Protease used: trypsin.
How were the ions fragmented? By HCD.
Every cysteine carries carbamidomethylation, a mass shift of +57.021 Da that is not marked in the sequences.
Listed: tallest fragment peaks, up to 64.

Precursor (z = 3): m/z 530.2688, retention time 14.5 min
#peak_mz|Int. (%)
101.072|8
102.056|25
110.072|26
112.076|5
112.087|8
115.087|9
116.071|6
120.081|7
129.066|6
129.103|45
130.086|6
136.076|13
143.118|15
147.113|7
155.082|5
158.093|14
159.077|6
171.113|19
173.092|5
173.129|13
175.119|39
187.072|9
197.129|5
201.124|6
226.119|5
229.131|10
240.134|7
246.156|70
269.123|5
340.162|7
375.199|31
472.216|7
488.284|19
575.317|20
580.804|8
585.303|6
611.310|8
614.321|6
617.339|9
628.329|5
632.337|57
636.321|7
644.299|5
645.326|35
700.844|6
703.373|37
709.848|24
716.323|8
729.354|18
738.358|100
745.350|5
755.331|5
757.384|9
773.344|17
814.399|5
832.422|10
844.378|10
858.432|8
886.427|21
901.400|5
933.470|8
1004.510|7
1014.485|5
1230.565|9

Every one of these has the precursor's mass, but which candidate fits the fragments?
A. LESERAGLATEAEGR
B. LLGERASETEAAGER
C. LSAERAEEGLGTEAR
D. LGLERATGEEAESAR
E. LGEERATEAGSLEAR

Option E.

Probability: 99%
Annotation:
- y14++, 738.36
- y2+, 246.16
- y6+, 632.34
- y1+, 175.12
- y7+, 703.37
- y12++, 645.33
- y3+, 375.20
- imm(E), 102.06
- y13++, 709.85
- b8+, 886.43
- y5+, 575.32
- y4+, 488.28
- b2+, 171.11
- y14-H2O++, 729.35
- a2+, 143.12
- y1-NH3+, 158.09
- SL-CO internal, 173.13
- y2-NH3+, 229.13
- y8+, 832.42
- GE internal, 187.07
- b7+, 757.38
- a8+, 858.43
- AG-CO internal, 101.07
- y9+, 933.47
- y11++, 580.80
- imm(R-NH3), 112.09
- y12-H2O++, 636.32
- y10+, 1004.51
- GEER internal, 472.22
- SL internal, 201.12
- y6-H2O+, 614.32
- GE-CO internal, 159.08
- AG internal, 129.07
- y13-H2O++, 700.84
- b5+, 585.30
- AT-H2O internal, 155.08
- AT internal, 173.09
- b10+, 1014.49
- y8-H2O+, 814.40